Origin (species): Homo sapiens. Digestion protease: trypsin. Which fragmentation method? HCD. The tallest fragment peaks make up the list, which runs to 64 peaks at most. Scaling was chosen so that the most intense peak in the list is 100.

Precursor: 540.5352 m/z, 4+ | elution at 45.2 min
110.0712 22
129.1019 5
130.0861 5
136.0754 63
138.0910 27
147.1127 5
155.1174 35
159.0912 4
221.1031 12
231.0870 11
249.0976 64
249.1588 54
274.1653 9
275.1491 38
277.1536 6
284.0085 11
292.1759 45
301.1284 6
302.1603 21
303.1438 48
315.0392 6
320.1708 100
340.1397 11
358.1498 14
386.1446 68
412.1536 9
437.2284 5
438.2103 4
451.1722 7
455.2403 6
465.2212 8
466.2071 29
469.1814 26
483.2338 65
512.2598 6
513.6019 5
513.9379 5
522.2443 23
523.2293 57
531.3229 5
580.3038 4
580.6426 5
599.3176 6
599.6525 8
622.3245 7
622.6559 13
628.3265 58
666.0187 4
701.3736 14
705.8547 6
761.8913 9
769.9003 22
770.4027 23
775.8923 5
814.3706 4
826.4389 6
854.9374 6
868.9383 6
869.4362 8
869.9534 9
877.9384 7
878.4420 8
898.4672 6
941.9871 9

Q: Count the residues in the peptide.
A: 17 residues.

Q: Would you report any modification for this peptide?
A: None to report.

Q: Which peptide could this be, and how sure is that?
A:
1) YISGSIHYSRVPRFYWK, probability 99%

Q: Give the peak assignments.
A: y(1) at 147.1127; y(10)++ at 701.3736; y(11)++ at 769.9003; y(11)+++ at 513.6019; y(12)++ at 826.4389; y(13)++ at 869.9534; y(13)+++ at 580.3038; y(14)++ at 898.4672; y(14)+++ at 599.3176; y(15)++ at 941.9871; y(15)+++ at 628.3265; y(16)+++ at 666.0187; b(2) at 277.1536; y(1)-H2O at 129.1019; y(1)-NH3 at 130.0861; a(2) at 249.1588; imm H at 110.0712; imm Y at 136.0754; imm W at 159.0912; y(11)+++ isotope at 513.9379; y(13)+++ isotope at 580.6426; y(14)+++ isotope at 599.6525; y(11)++ isotope at 770.4027